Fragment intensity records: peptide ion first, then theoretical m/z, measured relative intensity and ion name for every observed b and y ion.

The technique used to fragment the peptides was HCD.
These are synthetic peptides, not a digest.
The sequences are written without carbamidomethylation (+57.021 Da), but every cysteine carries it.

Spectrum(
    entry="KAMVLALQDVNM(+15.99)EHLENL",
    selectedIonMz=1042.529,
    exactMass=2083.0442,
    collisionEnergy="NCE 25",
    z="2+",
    peaks={200.139: (5, "b_2"), 246.145: (10, "y_2"), 331.180: (19, "b_3"), 375.187: (4, "y_3"), 430.248: (61, "b_4"), 488.271: (6, "y_4"), 543.332: (82, "b_5"), 614.369: (74, "b_6"), 625.330: (31, "y_5"), 727.453: (81, "b_7"), 754.373: (9, "y_6"), 798.897: (49, "b_14++"), 827.909: (5, "y_14++"), 901.408: (13, "y_7"), 919.961: (100, "b_16++"), 970.539: (37, "b_9"), 976.982: (58, "b_17++"), 978.482: (17, "y_17++"), 1015.451: (45, "y_8"), 1069.607: (29, "b_10"), 1114.520: (19, "y_9"), 1183.650: (9, "b_11"), 1229.547: (32, "y_10"), 1357.605: (23, "y_11"), 1459.728: (5, "b_13"), 1470.689: (14, "y_12"), 1541.726: (8, "y_13")}
)

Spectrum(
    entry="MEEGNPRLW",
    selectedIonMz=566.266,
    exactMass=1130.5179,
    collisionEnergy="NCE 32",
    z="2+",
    peaks={205.097: (43, "y_1"), 261.090: (37, "b_2"), 571.335: (66, "y_4"), 685.378: (14, "y_5"), 742.399: (53, "y_6"), 871.442: (100, "y_7"), 1000.485: (39, "y_8")}
)

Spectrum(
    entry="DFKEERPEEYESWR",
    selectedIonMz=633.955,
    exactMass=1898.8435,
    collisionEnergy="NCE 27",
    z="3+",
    peaks={175.119: (8, "y_1"), 263.103: (4, "b_2"), 391.198: (2, "b_3"), 403.196: (3, "b_6++"), 448.230: (4, "y_3"), 516.243: (2, "b_8++"), 520.240: (4, "b_4"), 548.241: (5, "y_8++"), 577.273: (3, "y_4"), 580.765: (2, "b_9++"), 626.291: (12, "y_9++"), 649.283: (1, "b_5"), 662.296: (1, "b_10++"), 690.813: (29, "y_10++"), 726.818: (2, "b_11++"), 740.336: (5, "y_5"), 755.334: (100, "y_11++"), 770.334: (2, "b_12++"), 819.381: (65, "y_12++"), 869.379: (2, "y_6"), 1095.474: (3, "y_8")}
)

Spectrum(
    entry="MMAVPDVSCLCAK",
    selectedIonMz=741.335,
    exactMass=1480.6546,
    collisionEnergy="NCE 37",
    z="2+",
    peaks={147.113: (3, "y_1"), 218.150: (2, "y_2"), 263.088: (86, "b_2"), 334.125: (100, "b_3"), 378.181: (20, "y_3"), 433.194: (2, "b_4"), 491.265: (13, "y_4"), 525.241: (6, "y_9++"), 651.295: (12, "y_5"), 738.327: (20, "y_6"), 837.396: (20, "y_7"), 952.423: (8, "y_8"), 1049.475: (55, "y_9"), 1219.581: (6, "y_11")}
)

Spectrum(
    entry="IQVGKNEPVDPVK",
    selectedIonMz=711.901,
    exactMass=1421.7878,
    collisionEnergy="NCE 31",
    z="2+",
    peaks={147.113: (25, "y_1"), 242.150: (88, "b_2"), 246.181: (6, "y_2"), 341.218: (15, "b_3"), 343.234: (100, "y_3"), 398.240: (3, "b_4"), 433.740: (1, "b_8++"), 458.261: (10, "y_4"), 483.274: (1, "b_9++"), 513.285: (2, "y_9++"), 526.335: (3, "b_5"), 540.788: (4, "b_10++"), 541.796: (6, "y_10++"), 557.329: (1, "y_5"), 589.314: (3, "b_11++"), 591.330: (32, "y_11++"), 638.848: (2, "b_12++"), 640.378: (5, "b_6"), 654.382: (34, "y_6"), 655.359: (23, "y_12++"), 769.420: (18, "b_7"), 783.425: (10, "y_7"), 866.473: (1, "b_8"), 897.468: (29, "y_8"), 965.541: (6, "b_9"), 1025.563: (7, "y_9"), 1080.568: (39, "b_10"), 1082.584: (48, "y_10"), 1181.652: (47, "y_11"), 1276.690: (4, "b_12"), 1309.711: (1, "y_12")}
)

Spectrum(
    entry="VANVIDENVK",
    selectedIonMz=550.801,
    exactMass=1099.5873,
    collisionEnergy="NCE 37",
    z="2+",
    peaks={147.113: (56, "y_1"), 171.113: (77, "b_2"), 246.181: (16, "y_2"), 285.156: (96, "b_3"), 360.224: (29, "y_3"), 489.267: (43, "y_4"), 604.294: (84, "y_5"), 717.378: (100, "y_6"), 816.446: (42, "y_7"), 930.489: (37, "y_8"), 1001.526: (25, "y_9")}
)

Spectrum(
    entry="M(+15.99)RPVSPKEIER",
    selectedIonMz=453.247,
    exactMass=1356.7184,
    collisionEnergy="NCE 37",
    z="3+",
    peaks={152.576: (1, "b_2++"), 175.119: (42, "y_1"), 201.102: (1, "b_3++"), 209.126: (1, "y_3++"), 250.636: (1, "b_4++"), 294.152: (2, "b_5++"), 304.162: (9, "y_2"), 337.695: (5, "y_5++"), 342.679: (1, "b_6++"), 386.222: (20, "y_6++"), 401.197: (1, "b_3"), 406.726: (1, "b_7++"), 417.246: (46, "y_3"), 429.738: (5, "y_7++"), 471.247: (3, "b_8++"), 500.265: (21, "b_4"), 527.789: (5, "b_9++"), 527.798: (5, "y_9++"), 546.288: (100, "y_4"), 587.297: (37, "b_5"), 605.849: (1, "y_10++"), 674.383: (38, "y_5"), 684.350: (2, "b_6"), 771.436: (18, "y_6"), 812.445: (1, "b_7"), 858.468: (5, "y_7"), 941.487: (1, "b_8"), 957.536: (1, "y_8"), 1054.571: (1, "b_9"), 1054.589: (1, "y_9")}
)

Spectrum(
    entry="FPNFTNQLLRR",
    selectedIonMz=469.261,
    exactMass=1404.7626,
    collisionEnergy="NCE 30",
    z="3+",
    peaks={175.119: (8, "y_1"), 245.128: (6, "b_2"), 359.171: (3, "b_3"), 400.248: (5, "y_6++"), 450.772: (16, "y_7++"), 524.307: (45, "y_8++"), 581.328: (100, "y_9++"), 629.854: (58, "y_10++")}
)

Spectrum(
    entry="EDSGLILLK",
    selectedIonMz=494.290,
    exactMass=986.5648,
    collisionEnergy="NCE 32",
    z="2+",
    peaks={147.113: (79, "y_1"), 243.686: (1, "y_4++"), 245.077: (17, "b_2"), 260.197: (84, "y_2"), 300.228: (3, "y_5++"), 328.739: (1, "y_6++"), 332.109: (1, "b_3"), 372.255: (6, "y_7++"), 373.281: (98, "y_3"), 389.130: (1, "b_4"), 429.768: (1, "y_8++"), 486.365: (100, "y_4"), 502.214: (2, "b_5"), 599.449: (32, "y_5"), 615.298: (2, "b_6"), 656.471: (53, "y_6"), 728.383: (1, "b_7"), 743.503: (50, "y_7"), 858.529: (12, "y_8")}
)

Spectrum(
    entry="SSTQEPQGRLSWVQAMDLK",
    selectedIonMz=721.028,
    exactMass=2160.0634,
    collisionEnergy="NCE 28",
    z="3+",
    peaks={147.113: (5, "y_1"), 175.071: (5, "b_2"), 260.197: (12, "y_2"), 375.224: (2, "y_3"), 402.718: (1, "y_7++"), 404.178: (3, "b_4"), 486.231: (1, "b_9++"), 506.264: (2, "y_4"), 533.220: (8, "b_5"), 542.773: (1, "b_10++"), 577.301: (6, "y_5"), 586.289: (4, "b_11++"), 679.328: (2, "b_12++"), 702.377: (10, "y_12++"), 705.360: (8, "y_6"), 728.863: (2, "b_13++"), 766.406: (2, "y_13++"), 804.428: (6, "y_7"), 814.932: (100, "y_14++"), 879.454: (32, "y_15++"), 943.483: (17, "y_16++"), 990.508: (4, "y_8"), 994.007: (12, "y_17++"), 1077.540: (3, "y_9"), 1171.570: (2, "b_11")}
)

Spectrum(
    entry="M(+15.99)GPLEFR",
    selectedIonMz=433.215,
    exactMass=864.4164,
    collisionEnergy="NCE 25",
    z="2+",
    peaks={175.119: (7, "y_1"), 205.064: (41, "b_2"), 302.117: (5, "b_3"), 322.187: (52, "y_2"), 331.187: (87, "y_5++"), 359.698: (5, "y_6++"), 415.201: (4, "b_4"), 451.230: (52, "y_3"), 544.244: (4, "b_5"), 564.314: (28, "y_4"), 661.367: (100, "y_5"), 718.388: (53, "y_6")}
)